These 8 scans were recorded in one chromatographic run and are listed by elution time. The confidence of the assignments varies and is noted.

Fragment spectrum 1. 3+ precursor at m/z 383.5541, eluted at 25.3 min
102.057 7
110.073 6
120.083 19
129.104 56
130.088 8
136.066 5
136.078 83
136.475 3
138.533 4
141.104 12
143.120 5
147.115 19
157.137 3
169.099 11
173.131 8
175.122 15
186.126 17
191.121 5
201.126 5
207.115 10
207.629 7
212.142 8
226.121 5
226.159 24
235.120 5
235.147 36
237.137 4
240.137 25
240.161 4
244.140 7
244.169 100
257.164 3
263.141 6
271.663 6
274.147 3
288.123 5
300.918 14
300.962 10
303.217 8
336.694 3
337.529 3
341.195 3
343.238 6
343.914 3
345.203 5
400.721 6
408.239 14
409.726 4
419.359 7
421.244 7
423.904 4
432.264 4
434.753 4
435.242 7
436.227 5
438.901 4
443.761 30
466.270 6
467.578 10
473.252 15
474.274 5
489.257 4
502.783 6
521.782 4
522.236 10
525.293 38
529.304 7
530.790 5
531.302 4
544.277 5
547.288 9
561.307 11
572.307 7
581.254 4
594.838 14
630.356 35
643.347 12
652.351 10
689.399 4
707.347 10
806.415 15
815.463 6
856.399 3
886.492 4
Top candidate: VYAK[Carbamidomethyl]TGEVPK (0.75); alternatively none of these (0.25)
Measured neutral mass: 1147.640 Da
Ion assignments:
m/z 244.169: y2
m/z 136.078: imm(Y)
m/z 129.104: y1-H2O
m/z 525.293: y9²⁺
m/z 235.147: a2
m/z 630.356: y6
m/z 443.761: y8²⁺
m/z 226.159: y2-H2O
m/z 147.115: y1
m/z 806.415: b7
m/z 408.239: y7²⁺
m/z 130.088: y1-NH3
m/z 529.304: y5
m/z 102.057: imm(E)
m/z 435.242: y8-NH3²⁺
m/z 815.463: y7
m/z 263.141: b2
m/z 343.238: y3
m/z 288.123: TGE internal
m/z 434.753: y8-H2O²⁺
m/z 257.164: AK[Carbamidomethyl] internal

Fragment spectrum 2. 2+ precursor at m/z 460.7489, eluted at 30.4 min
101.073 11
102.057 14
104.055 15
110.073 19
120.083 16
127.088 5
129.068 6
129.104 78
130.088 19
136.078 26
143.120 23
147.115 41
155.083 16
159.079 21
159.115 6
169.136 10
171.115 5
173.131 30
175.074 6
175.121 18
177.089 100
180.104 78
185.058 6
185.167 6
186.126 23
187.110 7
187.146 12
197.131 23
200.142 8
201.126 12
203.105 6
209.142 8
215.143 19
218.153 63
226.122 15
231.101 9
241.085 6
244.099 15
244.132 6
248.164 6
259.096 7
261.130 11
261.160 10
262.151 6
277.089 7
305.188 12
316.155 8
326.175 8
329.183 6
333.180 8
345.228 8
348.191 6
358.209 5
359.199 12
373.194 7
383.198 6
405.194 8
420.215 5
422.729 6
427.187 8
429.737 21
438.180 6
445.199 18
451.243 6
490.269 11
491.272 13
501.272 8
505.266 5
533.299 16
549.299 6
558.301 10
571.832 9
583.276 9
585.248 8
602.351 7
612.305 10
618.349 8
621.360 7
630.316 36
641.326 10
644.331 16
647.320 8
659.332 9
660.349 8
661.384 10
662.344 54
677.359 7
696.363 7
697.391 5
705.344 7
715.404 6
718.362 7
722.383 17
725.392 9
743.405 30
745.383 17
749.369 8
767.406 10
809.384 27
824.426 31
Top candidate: GKSVEEITG selected as M+1 (0.99)
Modifications: none; Monoisotopic mass: 918.4658 Da; Intensity explained: 19%; Measured neutral mass: 919.483 Da (M+1 peak)
Ion assignments:
m/z 177.089: y2
m/z 630.316: b6
m/z 743.405: b7
m/z 186.126: b2
m/z 159.079: y2-H2O
m/z 102.057: imm(E)
m/z 612.305: b6-H2O
m/z 725.392: b7-H2O
m/z 501.272: b5
m/z 647.320: y6
m/z 715.404: a7
m/z 451.243: prec-H2O²⁺
m/z 422.729: b8²⁺

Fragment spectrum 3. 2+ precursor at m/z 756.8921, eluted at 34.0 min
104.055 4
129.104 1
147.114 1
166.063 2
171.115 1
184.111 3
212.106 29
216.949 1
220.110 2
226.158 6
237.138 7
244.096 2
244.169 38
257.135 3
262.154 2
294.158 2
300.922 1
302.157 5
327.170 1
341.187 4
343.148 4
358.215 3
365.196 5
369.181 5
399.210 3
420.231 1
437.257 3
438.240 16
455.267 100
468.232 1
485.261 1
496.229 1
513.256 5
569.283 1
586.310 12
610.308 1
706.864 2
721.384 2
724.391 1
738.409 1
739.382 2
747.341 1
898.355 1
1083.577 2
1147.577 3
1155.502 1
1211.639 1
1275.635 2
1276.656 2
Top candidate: VHGAPLGM[Oxidation]DGIEATK selected as M+1 (0.60); alternatively none of these (0.40)
Measured neutral mass: 1511.770 Da (M+1 peak)
Ion assignments:
m/z 237.138: b2
m/z 365.196: b4
m/z 104.055: imm(M)
m/z 1147.577: y11
m/z 294.158: b3
m/z 1275.635: y13
m/z 1083.577: y11-CH4SO
m/z 129.104: y1-H2O
m/z 147.114: y1
m/z 1211.639: y13-CH4SO
m/z 724.391: prec-CH4SO²⁺

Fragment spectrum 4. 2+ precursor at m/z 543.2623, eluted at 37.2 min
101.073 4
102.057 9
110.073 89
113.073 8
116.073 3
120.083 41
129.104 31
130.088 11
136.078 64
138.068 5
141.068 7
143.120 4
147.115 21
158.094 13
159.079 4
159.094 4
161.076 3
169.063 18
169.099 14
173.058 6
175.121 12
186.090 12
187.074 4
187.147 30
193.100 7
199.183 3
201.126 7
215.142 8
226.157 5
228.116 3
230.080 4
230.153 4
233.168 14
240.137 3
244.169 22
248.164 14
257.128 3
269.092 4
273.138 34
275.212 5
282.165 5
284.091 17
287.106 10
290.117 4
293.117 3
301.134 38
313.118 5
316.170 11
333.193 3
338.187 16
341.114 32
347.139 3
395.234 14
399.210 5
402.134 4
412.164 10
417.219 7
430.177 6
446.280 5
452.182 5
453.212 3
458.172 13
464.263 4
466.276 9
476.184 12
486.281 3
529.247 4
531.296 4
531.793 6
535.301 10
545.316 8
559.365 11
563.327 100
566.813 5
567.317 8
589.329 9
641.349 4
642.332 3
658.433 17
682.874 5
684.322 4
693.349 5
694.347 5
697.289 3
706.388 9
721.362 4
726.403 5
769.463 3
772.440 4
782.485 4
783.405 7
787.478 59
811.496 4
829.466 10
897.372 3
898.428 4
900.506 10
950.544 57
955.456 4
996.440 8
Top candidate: EGDGYPAFTK selected as M+1 (0.99)
Modifications: none; Monoisotopic mass: 1083.4873 Da; Intensity explained: 36%; Measured neutral mass: 1084.510 Da (M+1 peak)
Ion assignments:
m/z 563.327: y5
m/z 136.078: imm(Y)
m/z 120.083: imm(F)
m/z 341.114: b4-H2O
m/z 129.104: y1-H2O
m/z 147.115: y1
m/z 169.063: b2-H2O
m/z 284.091: b3-H2O
m/z 395.234: y3
m/z 248.164: y2
m/z 130.088: y1-NH3
m/z 316.170: PAF internal
m/z 102.057: a1
m/z 466.276: y4
m/z 545.316: y5-H2O
m/z 783.405: y7
m/z 417.219: PAFT internal
m/z 282.165: y5²⁺
m/z 230.080: GDG internal
m/z 159.079: a2
m/z 955.456: y9
m/z 230.153: y2-H2O
m/z 187.074: b2

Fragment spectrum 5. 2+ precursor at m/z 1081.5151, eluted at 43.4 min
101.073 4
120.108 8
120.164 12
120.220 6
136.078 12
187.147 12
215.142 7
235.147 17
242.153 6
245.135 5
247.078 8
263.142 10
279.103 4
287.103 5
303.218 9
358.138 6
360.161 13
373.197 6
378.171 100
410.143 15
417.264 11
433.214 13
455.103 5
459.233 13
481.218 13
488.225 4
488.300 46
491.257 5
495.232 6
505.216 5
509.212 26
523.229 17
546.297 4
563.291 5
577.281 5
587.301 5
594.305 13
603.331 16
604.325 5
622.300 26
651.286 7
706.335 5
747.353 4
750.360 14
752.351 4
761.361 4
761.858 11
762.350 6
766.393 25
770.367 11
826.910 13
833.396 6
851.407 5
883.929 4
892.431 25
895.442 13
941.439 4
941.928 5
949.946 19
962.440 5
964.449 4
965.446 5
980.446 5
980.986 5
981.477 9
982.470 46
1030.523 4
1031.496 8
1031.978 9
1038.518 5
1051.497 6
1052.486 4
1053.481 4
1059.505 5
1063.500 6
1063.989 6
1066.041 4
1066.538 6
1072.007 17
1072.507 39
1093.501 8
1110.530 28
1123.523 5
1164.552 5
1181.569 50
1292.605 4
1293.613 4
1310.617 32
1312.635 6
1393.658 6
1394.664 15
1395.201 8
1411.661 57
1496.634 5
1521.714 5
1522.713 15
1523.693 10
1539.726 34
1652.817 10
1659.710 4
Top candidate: VYDMLQTEAQSEYDANRK selected as M+1 (0.99)
Modifications: none; Monoisotopic mass: 2159.9793 Da; Intensity explained: 78%; Measured neutral mass: 2161.016 Da (M+1 peak)
Ion assignments:
m/z 378.171: b3
m/z 1411.661: y12
m/z 1181.569: y10
m/z 982.470: y8
m/z 488.300: y4
m/z 1072.507: prec-NH3²⁺
m/z 1539.726: y13
m/z 1310.617: y11
m/z 1110.530: y9
m/z 622.300: b5
m/z 509.212: b4
m/z 766.393: y6
m/z 892.431: y15²⁺
m/z 949.946: y16²⁺
m/z 523.229: YDML internal
m/z 1072.007: prec-H2O²⁺
m/z 235.147: a2
m/z 603.331: y5
m/z 410.143: YDM internal
m/z 1394.664: y12-H2O isotope
m/z 1522.713: y13-NH3
m/z 750.360: b6
m/z 481.218: a4
m/z 594.305: a5
m/z 826.910: y14²⁺
m/z 895.442: y7
m/z 360.161: b3-H2O
m/z 136.078: imm(Y)
m/z 417.264: y3
m/z 770.367: y13²⁺
m/z 761.858: y13-NH3²⁺
m/z 1652.817: y14
m/z 263.142: b2
m/z 303.218: y2
m/z 1093.501: y9-NH3
m/z 247.078: DM internal
m/z 242.153: LQ internal
m/z 373.197: MLQ internal
m/z 1051.497: b9
m/z 1393.658: y12-H2O
m/z 833.396: b7-H2O
m/z 245.135: b2-H2O
m/z 980.446: b8
m/z 851.407: b7
m/z 965.446: y8-NH3
m/z 1521.714: y13-H2O
m/z 1164.552: y10-NH3
m/z 706.335: y12²⁺
m/z 962.440: b8-H2O
m/z 488.225: DMLQ internal
m/z 1293.613: y11-H2O isotope
m/z 1292.605: y11-H2O
m/z 761.361: y13-H2O²⁺
m/z 941.439: y16-NH3²⁺
m/z 964.449: y8-H2O
m/z 279.103: YD internal
m/z 883.929: y15-NH3²⁺
m/z 101.073: imm(Q)

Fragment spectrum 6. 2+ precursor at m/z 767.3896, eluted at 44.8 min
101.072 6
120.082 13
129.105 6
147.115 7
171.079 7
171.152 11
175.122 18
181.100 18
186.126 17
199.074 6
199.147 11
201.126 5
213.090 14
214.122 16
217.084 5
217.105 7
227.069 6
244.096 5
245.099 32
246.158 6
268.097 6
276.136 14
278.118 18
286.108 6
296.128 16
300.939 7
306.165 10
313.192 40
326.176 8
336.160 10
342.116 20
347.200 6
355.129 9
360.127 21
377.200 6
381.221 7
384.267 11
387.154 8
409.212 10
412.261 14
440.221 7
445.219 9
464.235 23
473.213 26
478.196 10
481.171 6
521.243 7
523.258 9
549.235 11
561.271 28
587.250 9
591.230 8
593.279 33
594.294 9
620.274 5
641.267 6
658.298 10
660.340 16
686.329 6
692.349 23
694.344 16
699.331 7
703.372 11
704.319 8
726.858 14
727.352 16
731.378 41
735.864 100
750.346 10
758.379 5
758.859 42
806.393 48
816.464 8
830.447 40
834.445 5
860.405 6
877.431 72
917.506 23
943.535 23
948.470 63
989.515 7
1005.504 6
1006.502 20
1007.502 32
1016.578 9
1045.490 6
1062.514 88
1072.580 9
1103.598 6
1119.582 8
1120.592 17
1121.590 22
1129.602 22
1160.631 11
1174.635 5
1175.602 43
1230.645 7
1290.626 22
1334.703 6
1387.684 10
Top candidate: N[Deamidated]TSTGEIVAVGEEAR (0.90)
Modifications: deamidation on N1; Monoisotopic mass: 1532.7318 Da; Intensity explained: 16%; Measured neutral mass: 1532.765 Da
Ion assignments:
m/z 731.378: y7
m/z 830.447: y8
m/z 561.271: y5
m/z 943.535: y9
m/z 1129.602: y11
m/z 175.122: y1
m/z 660.340: y6
m/z 1072.580: y10
m/z 704.319: b7
m/z 387.154: b4-H2O
m/z 591.230: b6
m/z 1230.645: y12
m/z 286.108: b3-H2O
m/z 199.074: b2-H2O
m/z 246.158: y2
m/z 758.379: prec-H2O²⁺
m/z 217.084: b2

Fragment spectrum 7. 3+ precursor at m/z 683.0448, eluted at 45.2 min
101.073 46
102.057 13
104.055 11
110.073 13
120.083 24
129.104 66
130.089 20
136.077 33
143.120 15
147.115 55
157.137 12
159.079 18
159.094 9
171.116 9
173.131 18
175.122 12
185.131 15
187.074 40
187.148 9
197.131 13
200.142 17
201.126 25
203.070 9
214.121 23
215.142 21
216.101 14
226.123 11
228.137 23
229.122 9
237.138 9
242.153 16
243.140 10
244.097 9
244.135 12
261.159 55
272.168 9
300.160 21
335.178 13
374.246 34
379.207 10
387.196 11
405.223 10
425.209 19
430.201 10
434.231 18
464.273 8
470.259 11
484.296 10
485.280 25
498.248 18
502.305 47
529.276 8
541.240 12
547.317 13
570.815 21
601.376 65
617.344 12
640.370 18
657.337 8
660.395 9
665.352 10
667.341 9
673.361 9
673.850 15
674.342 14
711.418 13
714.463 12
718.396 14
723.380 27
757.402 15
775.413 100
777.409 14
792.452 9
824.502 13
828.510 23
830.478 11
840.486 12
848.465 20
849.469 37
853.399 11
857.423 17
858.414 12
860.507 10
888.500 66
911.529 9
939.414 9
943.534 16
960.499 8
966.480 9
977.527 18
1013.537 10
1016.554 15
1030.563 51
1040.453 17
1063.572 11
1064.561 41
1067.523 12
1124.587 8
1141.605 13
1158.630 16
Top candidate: KVM[Oxidation]IETGIQSDNLVQINK selected as M+1 (0.99)
Modifications: oxidation on M3; Monoisotopic mass: 2045.0827 Da; Intensity explained: 49%; Measured neutral mass: 2046.113 Da (M+1 peak)
Ion assignments:
m/z 775.413: b7
m/z 129.104: y1-H2O
m/z 888.500: b8
m/z 601.376: y5
m/z 147.115: y1
m/z 261.159: y2
m/z 1030.563: y9
m/z 502.305: y4
m/z 101.073: imm(Q)
m/z 374.246: y3
m/z 723.380: b13²⁺
m/z 485.280: y4-NH3
m/z 828.510: y7
m/z 570.815: y10-H2O²⁺
m/z 130.089: y1-NH3
m/z 943.534: y8
m/z 1158.630: y10
m/z 1016.554: b9
m/z 757.402: b7-H2O
m/z 718.396: b6
m/z 102.057: imm(E)
m/z 1141.605: y10-NH3
m/z 824.502: b8-CH4SO
m/z 711.418: b7-CH4SO
m/z 714.463: y6
m/z 244.135: y2-NH3
m/z 617.344: b5
m/z 104.055: imm(M)
m/z 243.140: y4-NH3²⁺
m/z 860.507: a8
m/z 379.207: b7-H2O²⁺
m/z 484.296: y4-H2O
m/z 430.201: SDNL internal
m/z 1013.537: y9-NH3

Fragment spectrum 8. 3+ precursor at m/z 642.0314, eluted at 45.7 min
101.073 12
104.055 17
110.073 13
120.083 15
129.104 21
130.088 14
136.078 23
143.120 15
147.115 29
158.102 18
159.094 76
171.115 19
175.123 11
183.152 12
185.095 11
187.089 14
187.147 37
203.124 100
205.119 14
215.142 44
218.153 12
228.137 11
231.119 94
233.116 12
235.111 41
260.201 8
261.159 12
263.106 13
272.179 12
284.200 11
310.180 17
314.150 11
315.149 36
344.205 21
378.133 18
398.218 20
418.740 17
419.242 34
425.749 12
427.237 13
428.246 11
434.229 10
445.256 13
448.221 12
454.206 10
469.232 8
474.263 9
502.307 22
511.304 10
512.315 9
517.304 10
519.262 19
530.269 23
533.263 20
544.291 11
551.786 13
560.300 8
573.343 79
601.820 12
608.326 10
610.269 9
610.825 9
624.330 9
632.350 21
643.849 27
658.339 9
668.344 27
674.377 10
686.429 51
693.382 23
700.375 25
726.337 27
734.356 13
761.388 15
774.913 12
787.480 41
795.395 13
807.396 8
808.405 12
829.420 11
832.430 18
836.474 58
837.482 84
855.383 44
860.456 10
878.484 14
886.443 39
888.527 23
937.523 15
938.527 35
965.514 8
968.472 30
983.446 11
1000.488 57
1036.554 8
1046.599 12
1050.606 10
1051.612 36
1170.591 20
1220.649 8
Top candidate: LTNTHTPISATTIANQLK (0.99)
Modifications: none; Monoisotopic mass: 1923.0425 Da; Intensity explained: 24%; Measured neutral mass: 1923.072 Da
Ion assignments:
m/z 573.343: y5
m/z 686.429: y6
m/z 215.142: b2
m/z 787.480: y7
m/z 187.147: a2
m/z 147.115: y1
m/z 668.344: b6
m/z 888.527: y8
m/z 502.307: y4
m/z 129.104: y1-H2O
m/z 937.523: a9
m/z 130.088: y1-NH3
m/z 878.484: b8
m/z 427.237: IANQ internal
m/z 110.073: imm(H)
m/z 1046.599: y10
m/z 101.073: imm(Q)
m/z 314.150: ANQ internal
m/z 610.825: b12-H2O²⁺
m/z 560.300: b11-H2O²⁺
m/z 965.514: b9
m/z 1036.554: b10
m/z 260.201: y2
m/z 1220.649: b12-H2O

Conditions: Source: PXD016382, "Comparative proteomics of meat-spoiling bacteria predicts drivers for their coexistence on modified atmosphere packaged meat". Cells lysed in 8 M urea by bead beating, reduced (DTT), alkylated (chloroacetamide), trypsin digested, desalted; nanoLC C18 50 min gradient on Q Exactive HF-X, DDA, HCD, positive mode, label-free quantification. Experimental condition: material: bacterial cells; medium: meat simulation medium; time: exponential growth phase. Proteins were proteolysed with trypsin. Precursors were fragmented using HCD; instrument: Q Exactive HF-X.